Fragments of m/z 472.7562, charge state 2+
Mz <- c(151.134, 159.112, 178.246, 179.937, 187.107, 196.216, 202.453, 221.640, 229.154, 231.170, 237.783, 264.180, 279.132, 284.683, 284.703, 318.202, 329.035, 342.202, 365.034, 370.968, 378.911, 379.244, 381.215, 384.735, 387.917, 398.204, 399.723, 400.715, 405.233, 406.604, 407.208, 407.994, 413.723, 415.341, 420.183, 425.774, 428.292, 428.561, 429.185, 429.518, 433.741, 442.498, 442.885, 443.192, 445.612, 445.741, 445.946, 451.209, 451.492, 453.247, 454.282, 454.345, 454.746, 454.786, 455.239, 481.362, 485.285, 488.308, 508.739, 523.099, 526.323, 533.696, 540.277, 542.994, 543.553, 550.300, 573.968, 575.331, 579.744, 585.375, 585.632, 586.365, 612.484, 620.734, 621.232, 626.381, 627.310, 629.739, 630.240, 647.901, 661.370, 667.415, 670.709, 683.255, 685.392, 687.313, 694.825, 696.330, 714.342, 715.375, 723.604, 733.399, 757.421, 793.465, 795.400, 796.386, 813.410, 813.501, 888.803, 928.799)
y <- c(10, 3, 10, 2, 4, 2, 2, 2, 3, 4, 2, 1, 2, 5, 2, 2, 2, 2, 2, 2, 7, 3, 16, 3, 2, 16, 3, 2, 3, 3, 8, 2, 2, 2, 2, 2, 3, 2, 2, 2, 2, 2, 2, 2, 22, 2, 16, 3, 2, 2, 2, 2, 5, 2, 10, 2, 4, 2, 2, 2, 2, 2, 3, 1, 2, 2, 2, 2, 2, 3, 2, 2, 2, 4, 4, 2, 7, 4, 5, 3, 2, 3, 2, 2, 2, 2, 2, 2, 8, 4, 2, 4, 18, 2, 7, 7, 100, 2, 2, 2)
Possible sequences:
1. LPSQNSSVL	45%
2. TPGNLGSSVL	35%
Annotation (top candidate):
y2	231.17
y3	318.20
y4	405.23
b5	540.28
b6	627.31
b7	714.34
b8	813.41
b7-H2O	696.33
b8-H2O	795.40
b8-NH3	796.39

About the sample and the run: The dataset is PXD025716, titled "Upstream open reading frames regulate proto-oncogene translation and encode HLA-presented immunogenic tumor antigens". The sample was sourced from Homo sapiens. Experimental condition: material: CD34-enriched hematopoietic progenitor cells from mobilized blood; clinical group: benign (no hematological malignancy); extract: HLA class I peptides (W6/32 immunoaffinity); method: nano-LC-MS/MS, Orbitrap Fusion Lumos, CID, positive. Digestion enzyme: none used. Fragmentation mode: CID.